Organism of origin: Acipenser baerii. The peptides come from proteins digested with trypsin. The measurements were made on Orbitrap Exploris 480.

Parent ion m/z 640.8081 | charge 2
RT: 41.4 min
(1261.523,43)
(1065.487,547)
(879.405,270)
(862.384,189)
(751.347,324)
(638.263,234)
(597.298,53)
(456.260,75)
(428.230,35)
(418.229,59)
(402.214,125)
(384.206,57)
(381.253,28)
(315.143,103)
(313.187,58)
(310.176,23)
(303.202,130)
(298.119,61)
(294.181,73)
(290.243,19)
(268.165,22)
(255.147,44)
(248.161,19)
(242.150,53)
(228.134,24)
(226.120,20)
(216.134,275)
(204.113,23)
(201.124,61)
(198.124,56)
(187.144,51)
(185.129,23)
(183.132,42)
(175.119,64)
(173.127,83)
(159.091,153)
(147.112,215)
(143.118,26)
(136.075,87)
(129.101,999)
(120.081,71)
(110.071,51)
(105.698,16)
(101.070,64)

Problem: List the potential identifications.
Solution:
1) SKWQIC(mmts)ADGVK (99%)

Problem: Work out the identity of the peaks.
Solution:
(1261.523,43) [none]
(1065.487,547) [y9]
(879.405,270) [y8]
(862.384,189) [y8-NH3]
(751.347,324) [y7]
(638.263,234) [y6]
(597.298,53) [y10++]
(456.260,75) [none]
(428.230,35) [int(WQI)]
(418.229,59) [y4]
(402.214,125) [b3]
(384.206,57) [b3-H2O]
(381.253,28) [none]
(315.143,103) [int(WQ)]
(313.187,58) [none]
(310.176,23) [none]
(303.202,130) [y3]
(298.119,61) [none]
(294.181,73) [none]
(290.243,19) [none]
(268.165,22) [none]
(255.147,44) [none]
(248.161,19) [none]
(242.150,53) [int(QI)]
(228.134,24) [none]
(226.120,20) [none]
(216.134,275) [b2]
(204.113,23) [none]
(201.124,61) [none]
(198.124,56) [b2-H2O]
(187.144,51) [none]
(185.129,23) [none]
(183.132,42) [none]
(175.119,64) [none]
(173.127,83) [none]
(159.091,153) [imm W]
(147.112,215) [y1]
(143.118,26) [none]
(136.075,87) [none]
(129.101,999) [y1-H2O]
(120.081,71) [none]
(110.071,51) [none]
(105.698,16) [none]
(101.070,64) [imm Q]